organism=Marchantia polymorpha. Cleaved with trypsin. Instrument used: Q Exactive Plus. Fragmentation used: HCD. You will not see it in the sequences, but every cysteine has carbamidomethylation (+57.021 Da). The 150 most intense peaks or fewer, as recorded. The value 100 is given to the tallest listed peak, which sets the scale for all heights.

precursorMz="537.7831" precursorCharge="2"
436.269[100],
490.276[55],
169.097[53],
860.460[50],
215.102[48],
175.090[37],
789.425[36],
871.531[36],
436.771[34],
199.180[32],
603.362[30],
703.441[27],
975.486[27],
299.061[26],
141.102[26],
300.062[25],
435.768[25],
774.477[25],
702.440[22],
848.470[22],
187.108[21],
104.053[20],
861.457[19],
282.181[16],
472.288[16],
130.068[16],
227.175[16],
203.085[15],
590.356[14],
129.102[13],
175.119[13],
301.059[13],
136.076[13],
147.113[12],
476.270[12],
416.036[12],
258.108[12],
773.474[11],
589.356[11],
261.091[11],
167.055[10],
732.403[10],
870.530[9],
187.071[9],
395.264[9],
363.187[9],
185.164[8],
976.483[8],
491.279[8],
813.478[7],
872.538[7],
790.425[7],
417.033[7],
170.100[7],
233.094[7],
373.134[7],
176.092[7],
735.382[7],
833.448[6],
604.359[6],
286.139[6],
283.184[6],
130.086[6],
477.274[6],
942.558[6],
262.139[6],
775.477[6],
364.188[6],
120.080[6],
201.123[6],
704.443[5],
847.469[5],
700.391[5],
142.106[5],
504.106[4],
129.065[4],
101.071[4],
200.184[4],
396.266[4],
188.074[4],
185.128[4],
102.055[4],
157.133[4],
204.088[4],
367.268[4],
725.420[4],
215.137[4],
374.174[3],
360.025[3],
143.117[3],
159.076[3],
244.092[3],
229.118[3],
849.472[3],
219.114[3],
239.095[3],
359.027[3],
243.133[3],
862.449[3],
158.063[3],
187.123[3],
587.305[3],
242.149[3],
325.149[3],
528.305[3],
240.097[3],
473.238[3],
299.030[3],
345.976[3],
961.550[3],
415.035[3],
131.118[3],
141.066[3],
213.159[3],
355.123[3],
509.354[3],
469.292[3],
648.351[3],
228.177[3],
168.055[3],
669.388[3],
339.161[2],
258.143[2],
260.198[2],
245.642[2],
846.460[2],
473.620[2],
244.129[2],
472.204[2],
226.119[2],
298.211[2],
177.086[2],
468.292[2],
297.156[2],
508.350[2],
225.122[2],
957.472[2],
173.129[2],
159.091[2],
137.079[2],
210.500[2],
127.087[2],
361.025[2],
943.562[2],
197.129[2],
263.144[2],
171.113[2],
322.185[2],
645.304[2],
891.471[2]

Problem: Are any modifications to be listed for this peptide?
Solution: No modifications to list.

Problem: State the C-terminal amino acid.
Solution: Arginine, written R.

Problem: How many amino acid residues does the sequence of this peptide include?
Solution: It has 10 residues.

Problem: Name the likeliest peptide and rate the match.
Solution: VDAGELPAFR
Est. probability: 0.99

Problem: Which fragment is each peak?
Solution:
mz,ion
102.055,E immonium
120.080,F immonium
175.119,y1
187.108,a2
215.102,b2
240.097,int. AGE-H2O
244.092,int. DAG
258.108,int. AGE
258.143,a3
282.181,int. LPA
283.184,int. LPA+i
286.139,b3
322.185,y2
325.149,b4-H2O
373.134,int. DAGE
472.204,b5
490.276,y4
491.279,y4+i
603.362,y5
604.359,y5+i
732.403,y6
789.425,y7
790.425,y7+i
860.460,y8
861.457,y8+i
957.472,y9-H2O
975.486,y9
976.483,y9+i
Further peaks fit a co-eluting peptide: MAPAIILTDK, 2+, precursor 536.81. Ions: y1 147.113, b2 203.085, y2 262.139, y3 363.187, y4 476.270, y5 589.356, y6 702.440, y7 773.474, y8 870.530